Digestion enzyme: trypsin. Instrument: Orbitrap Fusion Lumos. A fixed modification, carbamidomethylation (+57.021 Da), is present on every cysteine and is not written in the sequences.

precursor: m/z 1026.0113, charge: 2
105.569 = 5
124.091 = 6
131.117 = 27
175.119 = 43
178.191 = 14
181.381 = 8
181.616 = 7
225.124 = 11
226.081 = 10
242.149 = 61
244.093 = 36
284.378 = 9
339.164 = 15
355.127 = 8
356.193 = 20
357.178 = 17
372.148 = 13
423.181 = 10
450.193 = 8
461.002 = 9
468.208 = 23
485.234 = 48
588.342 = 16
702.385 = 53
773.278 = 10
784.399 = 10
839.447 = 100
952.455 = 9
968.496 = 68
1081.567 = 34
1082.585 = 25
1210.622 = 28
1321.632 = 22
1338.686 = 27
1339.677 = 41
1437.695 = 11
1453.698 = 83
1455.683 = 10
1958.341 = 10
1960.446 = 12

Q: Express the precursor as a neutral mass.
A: The calculation (m/z − 1.00728) × 2 returns 2050.008 Da.

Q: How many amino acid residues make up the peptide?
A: 17 amino acid residues.

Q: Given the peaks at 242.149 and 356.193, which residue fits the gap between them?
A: They sit 114.044 apart, and that matches asparagine (N) (residue mass 114.043).

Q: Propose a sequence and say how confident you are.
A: LQNEIDQELEHNNSLVR (confidence 0.99)

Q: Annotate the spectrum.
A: y1 175.119; b2-NH3 225.124; internal NE-H2O 226.081; b2 242.149; internal NE 244.093; b3-NH3 339.164; b3 356.193; internal NEI 357.178; internal QNE 372.148; b4-NH3 468.208; b4 485.234; y5 588.342; y6 702.385; y7 839.447; b8-H2O 952.455; y8 968.496; y9 1081.567; y10 1210.622; y11-NH3 1321.632; y11 1338.686; y12 1453.698